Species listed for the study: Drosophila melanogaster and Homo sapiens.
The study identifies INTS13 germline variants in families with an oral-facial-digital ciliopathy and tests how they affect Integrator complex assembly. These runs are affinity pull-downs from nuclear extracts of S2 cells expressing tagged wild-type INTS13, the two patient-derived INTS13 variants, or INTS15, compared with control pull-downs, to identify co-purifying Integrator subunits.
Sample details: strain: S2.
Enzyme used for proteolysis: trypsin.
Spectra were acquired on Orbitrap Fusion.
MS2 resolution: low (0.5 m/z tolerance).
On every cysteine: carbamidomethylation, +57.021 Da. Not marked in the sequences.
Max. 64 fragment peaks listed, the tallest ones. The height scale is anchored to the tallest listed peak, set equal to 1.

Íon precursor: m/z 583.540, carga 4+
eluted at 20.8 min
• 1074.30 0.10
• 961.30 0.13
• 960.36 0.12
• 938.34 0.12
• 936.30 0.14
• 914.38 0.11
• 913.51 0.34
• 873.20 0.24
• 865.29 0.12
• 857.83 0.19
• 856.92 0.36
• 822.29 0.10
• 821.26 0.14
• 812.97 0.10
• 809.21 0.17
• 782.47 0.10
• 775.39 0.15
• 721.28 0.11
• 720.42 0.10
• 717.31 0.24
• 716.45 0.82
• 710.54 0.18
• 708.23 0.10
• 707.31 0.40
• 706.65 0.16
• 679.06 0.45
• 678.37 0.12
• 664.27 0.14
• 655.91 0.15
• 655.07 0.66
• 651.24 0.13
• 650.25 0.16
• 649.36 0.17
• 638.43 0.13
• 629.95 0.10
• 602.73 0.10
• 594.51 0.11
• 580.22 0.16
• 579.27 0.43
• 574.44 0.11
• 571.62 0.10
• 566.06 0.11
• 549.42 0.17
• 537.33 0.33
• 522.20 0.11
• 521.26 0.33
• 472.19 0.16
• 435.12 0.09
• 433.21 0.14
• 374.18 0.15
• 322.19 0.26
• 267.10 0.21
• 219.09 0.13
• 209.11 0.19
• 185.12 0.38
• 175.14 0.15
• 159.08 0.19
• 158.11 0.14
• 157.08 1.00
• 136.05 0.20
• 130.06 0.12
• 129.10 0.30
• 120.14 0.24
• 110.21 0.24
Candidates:
* AILAHIYHHAMHDNWFQAR, probability 0.99
PTMs: none
Chemical formula: C107H151N33O25S
Share of listed intensity explained: 59%
Protein's organism: Drosophila melanogaster
Stretches of unproven order: A1-I2, Q17-A18
Explained peaks:
175.14: y1+
374.18: y3+
521.26: y4+
707.31: y5+
821.26: y6+
936.30: y7+
537.33: y8++
602.73: y9++
638.43: y10++
775.39: y12++
856.92: y13++
913.51: y14++
655.07: y15+++
679.06: y16+++
1074.30: y17++
716.45: y17+++
185.12: b2+
782.47: b7+
812.97: b14++
157.08: a2+ or y1-H2O+
579.27: prec-H2O++++
110.21: immonium H
120.14: immonium F
136.05: immonium Y
159.08: immonium W
522.20: y4+ 13C
708.23: y5+ 13C
822.29: y6+ 13C